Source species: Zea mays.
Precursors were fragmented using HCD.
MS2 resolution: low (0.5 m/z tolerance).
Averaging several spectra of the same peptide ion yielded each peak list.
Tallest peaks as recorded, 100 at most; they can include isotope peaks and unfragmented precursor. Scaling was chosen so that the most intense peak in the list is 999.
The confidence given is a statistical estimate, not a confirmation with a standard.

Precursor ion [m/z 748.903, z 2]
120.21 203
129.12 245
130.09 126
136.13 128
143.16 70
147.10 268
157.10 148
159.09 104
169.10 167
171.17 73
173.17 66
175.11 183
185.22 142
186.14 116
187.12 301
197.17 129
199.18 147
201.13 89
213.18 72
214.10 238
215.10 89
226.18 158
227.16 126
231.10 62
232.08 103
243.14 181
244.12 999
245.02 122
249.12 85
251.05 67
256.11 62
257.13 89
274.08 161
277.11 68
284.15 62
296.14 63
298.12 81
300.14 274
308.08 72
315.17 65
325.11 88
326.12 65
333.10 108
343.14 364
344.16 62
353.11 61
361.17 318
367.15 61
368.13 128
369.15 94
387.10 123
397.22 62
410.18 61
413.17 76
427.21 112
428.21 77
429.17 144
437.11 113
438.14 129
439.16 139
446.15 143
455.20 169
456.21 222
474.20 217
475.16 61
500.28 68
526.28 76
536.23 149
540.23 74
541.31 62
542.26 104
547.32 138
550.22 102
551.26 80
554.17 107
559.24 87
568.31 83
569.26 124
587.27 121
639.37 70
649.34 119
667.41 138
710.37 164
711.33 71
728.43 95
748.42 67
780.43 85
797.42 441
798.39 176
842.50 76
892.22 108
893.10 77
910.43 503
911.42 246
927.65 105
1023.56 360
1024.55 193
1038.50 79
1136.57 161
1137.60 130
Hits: {"SSGELLLSYGFVPK": "99%"}
Modified residues: none | Formula: C70H109N15O21 | Calculated monoisotopic mass: 1495.7922 Da | Share of listed intensity explained: 48% | Backbone bonds with an ion: 9 of 13 | Order not fixed by the main ion series: G10-V12, P13-K14
Interpreted peaks: 129.12 y1-H2O, 136.13 imm. Y, 147.10 y1 or a2, 157.10 b2-H2O, 175.11 b2, 214.10 b3-H2O, 226.18 y2-H2O, 232.08 b3, 244.12 y2, 333.10 a4, 343.14 y3 or b4-H2O, 361.17 b4, 446.15 a5, 456.21 b5-H2O, 474.20 b5, 475.16 b5 M+1, 547.32 y5, 559.24 a6, 569.26 b6-H2O, 587.27 b6, 710.37 y6, 711.33 y6 M+1, 797.42 y7, 798.39 y7 M+1, 910.43 y8, 911.42 y8 M+1, 1023.56 y9, 1024.55 y9 M+1, 1136.57 y10 or b11-H2O